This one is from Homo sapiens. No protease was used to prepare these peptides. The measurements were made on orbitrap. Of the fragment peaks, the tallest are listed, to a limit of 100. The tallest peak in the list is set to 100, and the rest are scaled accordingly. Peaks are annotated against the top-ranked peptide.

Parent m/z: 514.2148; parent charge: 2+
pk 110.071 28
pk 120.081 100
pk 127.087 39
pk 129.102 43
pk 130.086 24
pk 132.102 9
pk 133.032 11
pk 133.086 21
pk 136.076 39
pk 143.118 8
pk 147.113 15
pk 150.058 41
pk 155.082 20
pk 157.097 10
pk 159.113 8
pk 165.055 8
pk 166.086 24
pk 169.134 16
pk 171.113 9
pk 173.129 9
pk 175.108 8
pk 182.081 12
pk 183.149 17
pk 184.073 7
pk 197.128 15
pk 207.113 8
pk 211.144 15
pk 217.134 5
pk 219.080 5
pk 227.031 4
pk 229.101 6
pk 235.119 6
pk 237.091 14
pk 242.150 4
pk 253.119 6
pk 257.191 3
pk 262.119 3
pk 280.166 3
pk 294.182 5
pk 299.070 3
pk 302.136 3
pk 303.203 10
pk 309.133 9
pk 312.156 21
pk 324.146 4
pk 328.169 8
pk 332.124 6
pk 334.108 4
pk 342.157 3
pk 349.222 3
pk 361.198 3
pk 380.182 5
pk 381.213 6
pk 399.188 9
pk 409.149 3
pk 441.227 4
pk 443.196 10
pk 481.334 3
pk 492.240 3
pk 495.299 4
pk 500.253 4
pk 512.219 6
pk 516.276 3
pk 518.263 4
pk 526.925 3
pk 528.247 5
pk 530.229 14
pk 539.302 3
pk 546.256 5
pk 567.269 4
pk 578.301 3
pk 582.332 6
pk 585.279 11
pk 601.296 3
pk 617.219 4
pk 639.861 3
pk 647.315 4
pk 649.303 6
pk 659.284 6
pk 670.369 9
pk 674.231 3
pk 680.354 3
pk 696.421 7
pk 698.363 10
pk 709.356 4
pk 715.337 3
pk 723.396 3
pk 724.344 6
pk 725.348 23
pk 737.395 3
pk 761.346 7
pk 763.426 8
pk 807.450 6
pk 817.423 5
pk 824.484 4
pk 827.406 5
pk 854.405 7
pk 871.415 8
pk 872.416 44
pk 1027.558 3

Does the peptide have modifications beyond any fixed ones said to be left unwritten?
No, nothing to report.

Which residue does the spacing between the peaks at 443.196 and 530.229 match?
The gap equals 87.033 and corresponds to serine (S), which has a residue mass of 87.032.

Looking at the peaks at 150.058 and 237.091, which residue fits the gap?
The gap comes to 87.033. The residue that fits is serine (S), residue mass 87.032.

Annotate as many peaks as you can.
{"y1": 150.06, "y2": 237.09, "b2": 229.10, "b3": 328.17, "b4": 443.20, "b5": 530.23, "y2-H2O": 219.08, "y3-NH3": 334.11, "b5-H2O": 512.22, "b6-H2O": 659.28, "int(VDS)": 302.14, "int(PVD)": 312.16, "int(PVDS)": 399.19, "int(PVDSF)": 546.26, "imm F": 120.08}

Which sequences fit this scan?
MPVDSFNSM
Est. probability: 0.99

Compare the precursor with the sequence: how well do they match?
The m/z calculates to 514.2148, so the error is 0.0 ppm.

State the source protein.
Nuclear factor erythroid 2-related factor 3 (NFE2L3, Q9Y4A8), residues 557 to 565.

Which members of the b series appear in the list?
b2, b3, b4 and b5.

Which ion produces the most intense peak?
m/z: 120.081 | Ion: imm F | Description: the immonium ion of phenylalanine